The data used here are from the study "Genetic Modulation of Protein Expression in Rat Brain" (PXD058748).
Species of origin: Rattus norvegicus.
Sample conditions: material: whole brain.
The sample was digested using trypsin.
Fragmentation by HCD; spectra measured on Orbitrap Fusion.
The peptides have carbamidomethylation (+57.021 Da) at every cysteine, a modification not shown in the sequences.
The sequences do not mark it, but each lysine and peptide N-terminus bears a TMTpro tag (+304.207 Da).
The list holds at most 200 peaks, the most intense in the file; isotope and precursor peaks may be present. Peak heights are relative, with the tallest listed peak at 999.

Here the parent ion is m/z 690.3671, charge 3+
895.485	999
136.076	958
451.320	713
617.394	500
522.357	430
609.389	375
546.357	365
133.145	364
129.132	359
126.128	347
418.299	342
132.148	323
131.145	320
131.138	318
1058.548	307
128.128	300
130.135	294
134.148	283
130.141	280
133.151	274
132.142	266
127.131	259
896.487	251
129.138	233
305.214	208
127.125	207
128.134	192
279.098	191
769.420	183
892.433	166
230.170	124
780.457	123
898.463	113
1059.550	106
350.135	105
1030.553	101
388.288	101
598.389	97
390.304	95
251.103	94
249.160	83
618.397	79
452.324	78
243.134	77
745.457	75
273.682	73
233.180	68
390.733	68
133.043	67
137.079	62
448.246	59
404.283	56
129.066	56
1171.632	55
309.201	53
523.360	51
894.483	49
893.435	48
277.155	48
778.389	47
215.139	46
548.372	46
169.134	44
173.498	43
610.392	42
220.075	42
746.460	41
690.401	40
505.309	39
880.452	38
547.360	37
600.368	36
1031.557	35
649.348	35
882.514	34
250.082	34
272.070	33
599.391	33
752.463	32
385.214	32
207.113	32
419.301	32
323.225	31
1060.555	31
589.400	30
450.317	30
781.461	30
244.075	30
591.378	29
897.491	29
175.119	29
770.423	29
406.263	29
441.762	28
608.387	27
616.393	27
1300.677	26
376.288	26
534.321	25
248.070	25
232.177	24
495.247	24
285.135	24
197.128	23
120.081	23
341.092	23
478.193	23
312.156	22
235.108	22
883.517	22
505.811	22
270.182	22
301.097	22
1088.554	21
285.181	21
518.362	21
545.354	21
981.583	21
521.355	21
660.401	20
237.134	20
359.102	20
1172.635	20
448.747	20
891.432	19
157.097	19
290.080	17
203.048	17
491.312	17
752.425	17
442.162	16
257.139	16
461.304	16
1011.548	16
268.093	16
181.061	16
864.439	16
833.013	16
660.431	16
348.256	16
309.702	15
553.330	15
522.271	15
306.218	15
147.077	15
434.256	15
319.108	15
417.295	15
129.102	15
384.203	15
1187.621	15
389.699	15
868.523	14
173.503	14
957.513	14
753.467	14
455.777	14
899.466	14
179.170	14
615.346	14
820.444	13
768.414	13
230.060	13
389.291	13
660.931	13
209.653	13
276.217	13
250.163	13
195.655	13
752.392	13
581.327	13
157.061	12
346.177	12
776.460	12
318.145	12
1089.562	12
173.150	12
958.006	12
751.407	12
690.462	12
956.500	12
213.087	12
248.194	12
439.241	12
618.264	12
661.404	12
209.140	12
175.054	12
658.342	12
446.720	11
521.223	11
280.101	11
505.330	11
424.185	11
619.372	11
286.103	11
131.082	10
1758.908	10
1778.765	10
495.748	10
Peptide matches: {"IQAYDYLECSAK": 0.99}
Mods: only the fixed ones
Chemical formula: C80[13C]14H147N17[15N]4O28S
Error: -0.1 ppm
Share of listed intensity explained: 81%
Bonds covered: 11 of 11
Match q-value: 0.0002
From protein: Rho-related GTP-binding protein RhoB (Rhob, P62747)
Location: 151-162
Protein's organism: Rattus norvegicus
Measured neutral mass: 2068.079 Da
Peak annotations:
ion	m/z
b5	895.49
Imm-Y	136.08
y1	451.32
b3	617.39
y2	522.36
y3	609.39
b2	546.36
tag reporter	133.15
tag reporter	129.13
tag reporter	126.13
b1	418.30
tag reporter	132.15
tag reporter	131.15
tag reporter	131.14
b6	1058.55
tag reporter	128.13
tag reporter	130.14
tag reporter	134.15
tag reporter	130.14
tag reporter	133.15
tag reporter	132.14
tag reporter	127.13
b5 13C	896.49
tag reporter	129.14
tag ion	305.21
tag reporter	127.13
tag reporter	128.13
internal YD	279.10
y4	769.42
b4	780.46
y5	898.46
b6 13C	1059.55
internal AYD	350.14
a6	1030.55
a1	390.30
internal YD-CO	251.10
internal YL-CO	249.16
b3 13C	618.40
y1 13C	452.32
internal LE	243.13
Imm-C(cam)	133.04
Imm-Y 13C	137.08
b7	1171.63
y2 13C	523.36
internal YL	277.16
internal LE-CO	215.14
y3 13C	610.39
internal CS-CO	220.08
y5-H2O	880.45
b2 13C	547.36
b3-NH3	600.37
a6 13C	1031.56
internal EC-H2O	272.07
a4	752.46
y4^2	385.21
internal AY-CO	207.11
b1 13C	419.30
b6 13C2	1060.56
a3	589.40
b4 13C	781.46
y3-H2O	591.38
b5 13C2	897.49
y4 13C	770.42
b8	1300.68
internal CS	248.07
internal QAYD	478.19
internal AY	235.11
internal CSA-H2O	301.10
a2	518.36
b7 13C	1172.64
internal EC	290.08
internal YDY	442.16
y6	1011.55
tag ion 13C	306.22
internal CSA	319.11
a4 13C	753.47
y5 13C	899.47
internal CS-H2O	230.06
internal YL-CO 13C	250.16
y4-NH3	752.39
y4-H2O	751.41
internal DYLE	521.22
internal YD 13C	280.10
y2-NH3	505.33